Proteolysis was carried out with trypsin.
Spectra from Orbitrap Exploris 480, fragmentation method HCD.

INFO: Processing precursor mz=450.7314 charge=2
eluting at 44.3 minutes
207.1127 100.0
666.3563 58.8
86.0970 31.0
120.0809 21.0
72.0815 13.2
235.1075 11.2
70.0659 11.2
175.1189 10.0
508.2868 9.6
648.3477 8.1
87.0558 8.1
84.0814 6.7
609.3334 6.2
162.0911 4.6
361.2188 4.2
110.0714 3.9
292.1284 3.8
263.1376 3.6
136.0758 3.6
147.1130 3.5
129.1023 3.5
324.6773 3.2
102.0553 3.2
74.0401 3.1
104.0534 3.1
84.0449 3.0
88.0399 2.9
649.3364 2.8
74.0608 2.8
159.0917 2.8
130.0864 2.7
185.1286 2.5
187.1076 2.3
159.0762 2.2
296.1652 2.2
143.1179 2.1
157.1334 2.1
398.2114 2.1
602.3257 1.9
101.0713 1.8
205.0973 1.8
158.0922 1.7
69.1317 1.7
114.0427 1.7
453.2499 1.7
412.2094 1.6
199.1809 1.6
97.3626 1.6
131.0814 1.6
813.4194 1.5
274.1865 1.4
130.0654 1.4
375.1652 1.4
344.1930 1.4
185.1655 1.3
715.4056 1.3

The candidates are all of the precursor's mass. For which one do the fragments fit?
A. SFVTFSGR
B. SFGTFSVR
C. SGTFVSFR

SFGTFSVR, labeled B. Matched b and y ion counts: 4 for A, 9 for B and 3 for C.

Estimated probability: 99%
Interpreted peaks: 175.1189 y1, 274.1865 y2, 361.2188 y3, 508.2868 y4, 609.3334 y5, 666.3563 y6, 813.4194 y7, 235.1075 b2, 292.1284 b3, 158.0922 y1-17, 344.1930 y3-17, 296.1652 y5-18(2+), 648.3477 y6-18, 324.6773 y6-18(2+), 398.2114 y7-18(2+), 375.1652 b4-18, 207.1127 a2, 131.0814 internal GT-28, 159.0762 internal GT, 187.1076 internal SV, 205.0973 internal FG, 72.0815 Imm-V, 74.0608 Imm-T, 120.0809 Imm-F